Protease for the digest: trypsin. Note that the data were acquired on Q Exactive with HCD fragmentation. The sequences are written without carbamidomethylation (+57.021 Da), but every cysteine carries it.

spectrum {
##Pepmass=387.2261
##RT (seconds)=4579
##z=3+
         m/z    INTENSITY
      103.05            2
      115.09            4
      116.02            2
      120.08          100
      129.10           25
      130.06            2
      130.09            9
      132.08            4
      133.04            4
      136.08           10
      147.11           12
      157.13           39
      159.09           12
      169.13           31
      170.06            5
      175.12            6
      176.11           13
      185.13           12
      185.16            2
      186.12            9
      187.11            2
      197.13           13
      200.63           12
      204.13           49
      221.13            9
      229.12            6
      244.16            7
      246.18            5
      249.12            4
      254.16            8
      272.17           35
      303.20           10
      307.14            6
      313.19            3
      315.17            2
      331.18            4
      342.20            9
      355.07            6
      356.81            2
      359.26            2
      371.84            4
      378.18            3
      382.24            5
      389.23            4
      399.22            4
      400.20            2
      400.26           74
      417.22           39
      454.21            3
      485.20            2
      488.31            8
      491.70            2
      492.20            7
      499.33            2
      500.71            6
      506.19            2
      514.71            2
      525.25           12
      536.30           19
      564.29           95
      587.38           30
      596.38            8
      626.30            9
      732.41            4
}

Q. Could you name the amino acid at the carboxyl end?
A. Lysine (K).

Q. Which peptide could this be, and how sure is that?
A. RPYFPVPVGK
Estimated confidence: 99%

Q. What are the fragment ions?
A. {"y1": 147.11, "y2": 204.13, "y3": 303.20, "y4": 400.26, "y4(2+)": 200.63, "y5": 499.33, "y6": 596.38, "b2": 254.16, "b3": 417.22, "b4": 564.29, "b5(2+)": 331.18, "y1-H2O": 129.10, "y1-NH3": 130.09, "y2-H2O": 186.12, "y2-NH3": 187.11, "y4-H2O": 382.24, "b3-H2O": 399.22, "b3-NH3": 400.20, "a3": 389.23, "a4": 536.30, "internal-PV-CO": 169.13, "internal-PV": 197.13, "imm F": 120.08, "imm Y": 136.08}

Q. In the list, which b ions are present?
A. b2, b3, b4 and b5.

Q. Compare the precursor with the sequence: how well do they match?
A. By calculation the m/z is 387.2256, which means an error of +1.3 ppm.

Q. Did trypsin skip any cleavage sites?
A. No.

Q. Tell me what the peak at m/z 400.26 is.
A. The ion observed at m/z 400.26 is y4. It represents the last 4 residues (PVGK), charge 1+.